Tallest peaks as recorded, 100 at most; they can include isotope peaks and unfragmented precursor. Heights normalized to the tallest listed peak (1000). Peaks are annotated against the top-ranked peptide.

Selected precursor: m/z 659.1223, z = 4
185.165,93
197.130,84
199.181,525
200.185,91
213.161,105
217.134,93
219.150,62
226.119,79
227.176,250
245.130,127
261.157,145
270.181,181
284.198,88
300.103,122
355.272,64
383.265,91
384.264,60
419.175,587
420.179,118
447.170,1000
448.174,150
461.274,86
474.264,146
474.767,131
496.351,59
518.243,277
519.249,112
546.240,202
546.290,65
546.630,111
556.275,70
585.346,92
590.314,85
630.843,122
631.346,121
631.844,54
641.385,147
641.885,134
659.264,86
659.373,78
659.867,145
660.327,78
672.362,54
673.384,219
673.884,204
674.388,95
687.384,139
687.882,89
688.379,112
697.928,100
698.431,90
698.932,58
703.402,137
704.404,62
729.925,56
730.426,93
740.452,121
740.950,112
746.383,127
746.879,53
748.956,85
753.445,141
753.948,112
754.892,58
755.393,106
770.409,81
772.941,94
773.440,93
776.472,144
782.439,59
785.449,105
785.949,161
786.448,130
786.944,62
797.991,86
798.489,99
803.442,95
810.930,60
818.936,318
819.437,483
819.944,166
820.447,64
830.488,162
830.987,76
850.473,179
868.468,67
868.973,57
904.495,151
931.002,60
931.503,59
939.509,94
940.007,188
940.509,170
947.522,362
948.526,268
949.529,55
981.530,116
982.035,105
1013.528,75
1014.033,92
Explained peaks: none
Sequence: none found

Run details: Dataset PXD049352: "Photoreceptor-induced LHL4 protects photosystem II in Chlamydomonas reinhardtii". The sample analysed here came from Chlamydomonas reinhardtii. Protein digestion was performed with trypsin. Spectrometer: Orbitrap Exploris 480.